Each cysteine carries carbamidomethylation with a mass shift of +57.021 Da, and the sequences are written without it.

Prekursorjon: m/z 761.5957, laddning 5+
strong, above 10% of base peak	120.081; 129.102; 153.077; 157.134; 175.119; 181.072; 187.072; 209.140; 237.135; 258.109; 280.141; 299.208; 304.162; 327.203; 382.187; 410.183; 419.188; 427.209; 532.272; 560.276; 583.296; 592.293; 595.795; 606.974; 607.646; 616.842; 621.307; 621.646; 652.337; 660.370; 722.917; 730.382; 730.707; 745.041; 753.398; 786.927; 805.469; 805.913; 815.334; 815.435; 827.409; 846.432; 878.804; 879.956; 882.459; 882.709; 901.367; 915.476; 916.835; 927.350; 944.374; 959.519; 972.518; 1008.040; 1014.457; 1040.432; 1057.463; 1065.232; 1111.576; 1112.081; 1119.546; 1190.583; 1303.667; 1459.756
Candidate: [Carbamyl]-HVFGESDELIGQKVAHALAEGLGVIACIGEKLDER
Chance of being right: 99%
Other possibilities: nothing close
Formula: C165H267N47O54S; Monoisotopic mass: 3802.9312 Da; Mass error: +2.9 ppm; Intensity explained: 73%; Cleavages seen: 25 of 34; Organism: Homo sapiens; Measured neutral mass: 3802.942 Da; Order taken from the database: G4-D7, G11-V14, H16-A17, G23-V24, G29-E30
Fragment assignments: 120.081 immonium F, 153.077 a1, 175.119 y1, 181.072 b1, 187.072 int(GE), 258.109 int(AEG), 280.141 b2, 299.208 int(KVA), 304.162 y2, 327.203 int(GLGV), 419.188 y3, 427.209 b3, 532.272 y4, 560.276 y9^2, 595.795 y10^2, 621.307 b17^3, 621.646 b17^3 13C, 652.337 y11^2, 660.370 y5, 730.382 y13^2, 786.927 y14^2, 815.334 b7, 815.435 y15^2, 827.409 b15^2, 846.432 y7, 878.804 y25^3, 879.956 y16^2, 915.476 y17^2, 944.374 b8, 959.519 y8, 1057.463 b9, 1111.576 y21^2, 1112.081 y21^2 13C, 1119.546 y9, 1190.583 y10, 1303.667 y11, 1459.756 y13

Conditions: Taxon: Homo sapiens. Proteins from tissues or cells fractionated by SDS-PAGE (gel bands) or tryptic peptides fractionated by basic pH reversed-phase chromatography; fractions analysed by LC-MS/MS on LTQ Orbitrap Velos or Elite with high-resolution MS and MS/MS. Sample details: clinical group: histologically normal; time: adult; material: natural killer cells; extract: basic reversed-phase peptide fractionation; method: basic reversed-phase fractionation, LTQ Orbitrap Elite; fraction: 03. Enzyme: trypsin. Method used for fragmentation: HCD.